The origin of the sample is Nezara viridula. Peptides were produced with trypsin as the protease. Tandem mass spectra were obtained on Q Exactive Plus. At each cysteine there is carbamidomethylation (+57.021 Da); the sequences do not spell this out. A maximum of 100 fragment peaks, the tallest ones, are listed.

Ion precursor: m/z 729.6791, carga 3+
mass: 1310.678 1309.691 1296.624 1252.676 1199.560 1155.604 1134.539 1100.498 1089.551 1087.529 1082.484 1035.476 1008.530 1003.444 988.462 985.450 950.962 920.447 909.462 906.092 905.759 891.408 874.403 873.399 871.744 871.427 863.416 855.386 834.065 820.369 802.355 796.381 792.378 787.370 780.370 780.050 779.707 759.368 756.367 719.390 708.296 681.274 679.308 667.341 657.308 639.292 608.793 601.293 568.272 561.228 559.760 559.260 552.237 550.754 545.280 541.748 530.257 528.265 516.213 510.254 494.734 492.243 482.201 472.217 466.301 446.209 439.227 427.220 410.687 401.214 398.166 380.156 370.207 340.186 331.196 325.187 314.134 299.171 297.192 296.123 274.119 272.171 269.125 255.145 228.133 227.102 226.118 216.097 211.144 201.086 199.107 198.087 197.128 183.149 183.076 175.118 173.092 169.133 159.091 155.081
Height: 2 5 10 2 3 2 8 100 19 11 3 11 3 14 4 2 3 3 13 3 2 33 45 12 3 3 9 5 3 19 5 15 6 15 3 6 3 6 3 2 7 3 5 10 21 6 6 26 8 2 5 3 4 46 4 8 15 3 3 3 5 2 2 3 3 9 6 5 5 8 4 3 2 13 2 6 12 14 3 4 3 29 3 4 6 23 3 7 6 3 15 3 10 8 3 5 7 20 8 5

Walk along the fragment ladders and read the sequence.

With m/z 729.6791 and charge 3+, the precursor has a neutral mass of 2186.015 Da.

y ladder from the C-terminus, baseline water + proton = 19.018:
y1 175.118: +156.100 = R
y2 272.171: +97.053 = P
y3 401.214: +129.043 = E
y4 530.257: +129.043 = E
y5 601.293: +71.036 = A
y6 787.370: +186.077 = W
y7 874.403: +87.033 = S
y8 1003.444: +129.041 = E
y9 1100.498: +97.054 = P
y10 1199.560: +99.062 = V
y11 1296.624: +97.064 = P
Interval from the last y ion to the full peptide (MH+): 890.40 = residues not identified by this step

Here is the b series, read from the N-terminus and starting from a proton (1.007):
b2 211.144: +210.137 = a gap that fits L/I + P (order open)
b3 340.186: +129.042 = E
b4 427.220: +87.034 = S
b5 528.265: +101.045 = T
b6 657.308: +129.043 = E
b7 820.369: +163.061 = Y
b8 891.408: +71.039 = A
b9 988.462: +97.054 = P
b10 1087.529: +99.067 = V

The steps fix [gap 210.137]ESTEYAPVPESWAEEPR, where a mass stands for residues that they leave open.

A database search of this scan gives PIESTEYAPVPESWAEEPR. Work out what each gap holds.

The gap of 210.137 is PI, calculated 210.137.
The whole peptide comes to 2186.017 Da, against 2186.015 measured.

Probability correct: 0.99
Matched peaks: 175.118 [y1+] | 272.171 [y2+] | 401.214 [y3+] | 530.257 [y4+] | 601.293 [y5+] | 787.370 [y6+] | 874.403 [y7+] | 1003.444 [y8+] | 1100.498 [y9+] | 550.754 [y9++] | 1199.560 [y10+] | 1296.624 [y11+] | 211.144 [b2+] | 340.186 [b3+] | 427.220 [b4+] | 528.265 [b5+] | 657.308 [b6+] | 820.369 [b7+] | 891.408 [b8+] | 988.462 [b9+] | 1087.529 [b10+] | 255.145 [y2-NH3+] | 1082.484 [y9-H2O+] | 541.748 [y9-H2O++] | 510.254 [b5-H2O+] | 639.292 [b6-H2O+] | 802.355 [b7-H2O+] | 873.399 [b8-H2O+] | 183.149 [a2+] | 792.378 [a7+] | 863.416 [a8+] | 169.133 [internal PV-CO] | 173.092 [internal AE-CO] | 183.076 [internal AE-H2O] | 197.128 [internal PV] | 199.107 [internal PE-CO] | 201.086 [internal AE] | 227.102 [internal PE] | 274.119 [internal SW] | 296.123 [internal PES-H2O] | 314.134 [internal PES] | 159.091 [imm(W)]